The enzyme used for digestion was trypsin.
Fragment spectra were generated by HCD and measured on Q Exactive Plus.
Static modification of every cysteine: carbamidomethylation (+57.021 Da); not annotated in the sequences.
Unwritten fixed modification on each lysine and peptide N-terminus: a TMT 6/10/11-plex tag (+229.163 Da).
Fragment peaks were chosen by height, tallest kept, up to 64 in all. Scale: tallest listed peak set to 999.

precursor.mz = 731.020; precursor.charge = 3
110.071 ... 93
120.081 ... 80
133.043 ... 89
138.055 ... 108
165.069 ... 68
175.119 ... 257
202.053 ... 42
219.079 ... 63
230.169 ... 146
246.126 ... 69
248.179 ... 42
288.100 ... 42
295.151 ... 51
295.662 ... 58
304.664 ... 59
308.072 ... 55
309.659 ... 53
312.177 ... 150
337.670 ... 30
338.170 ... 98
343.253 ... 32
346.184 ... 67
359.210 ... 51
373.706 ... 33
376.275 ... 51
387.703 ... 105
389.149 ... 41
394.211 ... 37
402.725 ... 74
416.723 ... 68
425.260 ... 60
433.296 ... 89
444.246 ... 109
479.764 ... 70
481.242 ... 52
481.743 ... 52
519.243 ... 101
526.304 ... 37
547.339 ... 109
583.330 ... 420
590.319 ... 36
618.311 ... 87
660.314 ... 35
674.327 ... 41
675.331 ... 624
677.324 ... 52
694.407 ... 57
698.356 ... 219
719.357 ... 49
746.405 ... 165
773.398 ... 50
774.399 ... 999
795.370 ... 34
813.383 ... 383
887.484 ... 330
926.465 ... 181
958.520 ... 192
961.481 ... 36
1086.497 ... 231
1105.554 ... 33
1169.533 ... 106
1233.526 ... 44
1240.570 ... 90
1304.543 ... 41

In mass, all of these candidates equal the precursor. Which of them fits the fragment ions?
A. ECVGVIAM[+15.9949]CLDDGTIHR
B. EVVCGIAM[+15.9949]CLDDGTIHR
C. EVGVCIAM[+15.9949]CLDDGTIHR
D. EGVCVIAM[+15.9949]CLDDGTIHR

A, sequence ECVGVIAM[+15.9949]CLDDGTIHR. b and y ions matched: 18 for A, 15 for B, 15 for C and 16 for D.

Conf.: confident
Peaks accounted for: y1+ 175.119, y2+ 312.177, y3+ 425.260, y4+ 526.304, y5+ 583.330, y6+ 698.356, y7+ 813.383, y8+ 926.465, y9+ 1086.497, y10+ 1233.526, b1+ 359.210, b2+ 519.243, b3+ 618.311, b4+ 675.331, b5+ 774.399, b6+ 887.484, b7+ 958.520, b8+ 1105.554, y2-NH3+ 295.151, y7-H2O+ 795.370, y10-CH4SO+ 1169.533, y11-CH4SO+ 1240.570, a3+ 590.319, a5+ 746.405, internal AM[+15.9949] 219.079, internal M[+15.9949]C 308.072, internal CLD 389.149, immonium H 110.071, immonium C(cam) 133.043, cleaved tag 230.169